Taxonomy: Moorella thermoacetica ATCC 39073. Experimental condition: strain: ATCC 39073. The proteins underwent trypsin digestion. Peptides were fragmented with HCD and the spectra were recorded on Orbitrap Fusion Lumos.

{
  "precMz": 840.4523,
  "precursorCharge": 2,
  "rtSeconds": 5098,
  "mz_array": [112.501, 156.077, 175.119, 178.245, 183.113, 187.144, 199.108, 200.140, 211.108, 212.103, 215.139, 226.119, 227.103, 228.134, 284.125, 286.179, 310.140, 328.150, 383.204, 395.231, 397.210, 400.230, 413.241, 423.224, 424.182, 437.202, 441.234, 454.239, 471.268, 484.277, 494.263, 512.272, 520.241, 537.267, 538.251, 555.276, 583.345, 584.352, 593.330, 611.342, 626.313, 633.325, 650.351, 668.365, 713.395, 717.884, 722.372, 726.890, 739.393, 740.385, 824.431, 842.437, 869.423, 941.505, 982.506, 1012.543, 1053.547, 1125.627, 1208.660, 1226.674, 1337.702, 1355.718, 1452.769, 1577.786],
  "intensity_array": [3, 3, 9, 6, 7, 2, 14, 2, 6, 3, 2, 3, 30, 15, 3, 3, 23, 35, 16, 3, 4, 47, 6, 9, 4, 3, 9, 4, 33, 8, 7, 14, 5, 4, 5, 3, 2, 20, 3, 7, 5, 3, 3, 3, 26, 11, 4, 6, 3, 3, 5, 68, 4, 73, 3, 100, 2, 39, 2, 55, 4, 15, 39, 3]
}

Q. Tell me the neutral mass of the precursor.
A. First m/z − 1.00728, then × 2: 1678.890 Da.

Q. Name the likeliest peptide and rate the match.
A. {"LNPETLAVEELAPQR": "99%"}

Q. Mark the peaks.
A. {"175.12": "y1+", "400.23": "y3+", "471.27": "y4+", "584.35": "y5+", "713.40": "y6+", "842.44": "y7+", "941.51": "y8+", "1012.54": "y9+", "1125.63": "y10+", "1226.67": "y11+", "1355.72": "y12+", "1452.77": "y13+", "726.89": "y13++", "228.13": "b2+", "555.28": "b5+", "668.37": "b6+", "739.39": "b7+", "383.20": "y3-NH3+", "454.24": "y4-NH3+", "824.43": "y7-H2O+", "1208.66": "y11-H2O+", "1337.70": "y12-H2O+", "717.88": "y13-H2O++", "211.11": "b2-NH3+", "437.20": "b4-NH3+", "537.27": "b5-H2O+", "538.25": "b5-NH3+", "650.35": "b6-H2O+", "722.37": "b7-NH3+", "200.14": "a2+", "187.14": "int. TL-CO", "199.11": "int. PE-CO", "212.10": "int. NP", "215.14": "int. TL", "226.12": "int. PQ", "227.10": "int. PE", "310.14": "int. PET-H2O", "328.15": "int. PET", "413.24": "int. LAVE", "441.23": "int. PETL", "512.27": "int. PETLA", "611.34": "int. PETLAV"}

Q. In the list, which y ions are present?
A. y1, y3, y4, y5, y6, y7, y8, y9, y10, y11, y12 and y13.

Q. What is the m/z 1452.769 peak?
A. The ion at m/z 1452.769 is y13+, corresponding to the last 13 residues (PETLAVEELAPQR), charge 1+.

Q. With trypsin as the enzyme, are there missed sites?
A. No, none.